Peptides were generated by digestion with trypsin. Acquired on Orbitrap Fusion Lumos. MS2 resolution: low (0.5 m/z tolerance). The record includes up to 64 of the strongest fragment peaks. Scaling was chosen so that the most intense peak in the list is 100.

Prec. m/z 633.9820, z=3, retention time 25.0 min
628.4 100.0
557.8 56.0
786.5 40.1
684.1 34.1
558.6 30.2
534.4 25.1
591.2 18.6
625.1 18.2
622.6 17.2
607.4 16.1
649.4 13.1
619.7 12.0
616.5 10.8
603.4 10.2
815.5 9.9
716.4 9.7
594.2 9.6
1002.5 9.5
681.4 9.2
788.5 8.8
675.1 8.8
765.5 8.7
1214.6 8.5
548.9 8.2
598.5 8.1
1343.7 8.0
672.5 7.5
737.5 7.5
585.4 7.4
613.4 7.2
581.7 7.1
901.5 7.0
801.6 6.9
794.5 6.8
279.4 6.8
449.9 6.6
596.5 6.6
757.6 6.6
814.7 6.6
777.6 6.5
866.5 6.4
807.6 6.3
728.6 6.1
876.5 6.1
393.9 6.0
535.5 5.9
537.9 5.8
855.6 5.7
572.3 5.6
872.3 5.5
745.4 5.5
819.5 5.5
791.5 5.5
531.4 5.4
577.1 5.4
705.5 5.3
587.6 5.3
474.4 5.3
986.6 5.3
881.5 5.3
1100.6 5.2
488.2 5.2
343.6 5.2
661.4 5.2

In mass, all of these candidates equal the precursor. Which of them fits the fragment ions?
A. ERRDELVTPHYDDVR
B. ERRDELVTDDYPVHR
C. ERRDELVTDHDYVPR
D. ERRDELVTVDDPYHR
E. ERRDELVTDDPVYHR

Pick C, ERRDELVTDHDYVPR. Matches (b and y ions) = 12 for A, 15 for B, 18 for C, 13 for D and 14 for E.

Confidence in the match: confident
What each peak is: 534.4 y4 | 649.4 y5 +D | 786.5 y6 +H | 393.9 y6 2+ | 901.5 y7 +D | 1002.5 y8 +T | 1214.6 y10 +LV | 1343.7 y11 +E | 672.5 y11 2+ | 591.2 y14 3+ +RRD | 279.4 b4 2+ | 449.9 b7 2+ +ELV | 557.8 b9 2+ +TD | 684.1 b11 2+ +HD | 765.5 b12 2+ +Y | 881.5 b7-NH3 | 548.9 b9-H2O 2+ | 675.1 b11-H2O 2+ | 628.4 p-H2O 3+ | 535.5 y4 isotope